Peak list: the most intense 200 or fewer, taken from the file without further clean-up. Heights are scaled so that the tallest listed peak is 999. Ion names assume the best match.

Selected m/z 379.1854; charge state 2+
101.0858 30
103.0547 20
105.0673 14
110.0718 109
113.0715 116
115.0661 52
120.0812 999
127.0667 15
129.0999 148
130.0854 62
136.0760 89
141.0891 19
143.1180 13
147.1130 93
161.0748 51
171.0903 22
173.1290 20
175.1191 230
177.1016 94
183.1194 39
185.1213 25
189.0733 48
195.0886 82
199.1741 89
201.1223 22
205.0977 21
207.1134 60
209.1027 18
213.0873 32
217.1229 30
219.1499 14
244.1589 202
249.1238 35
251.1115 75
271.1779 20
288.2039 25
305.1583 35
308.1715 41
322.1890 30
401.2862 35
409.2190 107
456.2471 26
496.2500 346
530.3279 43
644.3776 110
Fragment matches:
120.0812: imm(F)
175.1191: y1
177.1016: GF-CO internal
205.0977: GF internal
305.1583: y2-NH3
322.1890: y2
409.2190: y3
496.2500: y4
Assignment: GGFSSFR
Conf.: 0.95
PTMs: none | Monoisotopic mass: 756.3555 Da | Bond coverage: 4 of 6 | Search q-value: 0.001

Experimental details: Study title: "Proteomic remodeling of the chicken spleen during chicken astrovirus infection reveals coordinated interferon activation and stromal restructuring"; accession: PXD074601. The sample originates from Gallus gallus. The sample: strain: specific-pathogen-free White Leghorn; material: spleen; time: 4 days post-infection. The protease here was trypsin. MS used: Q Exactive.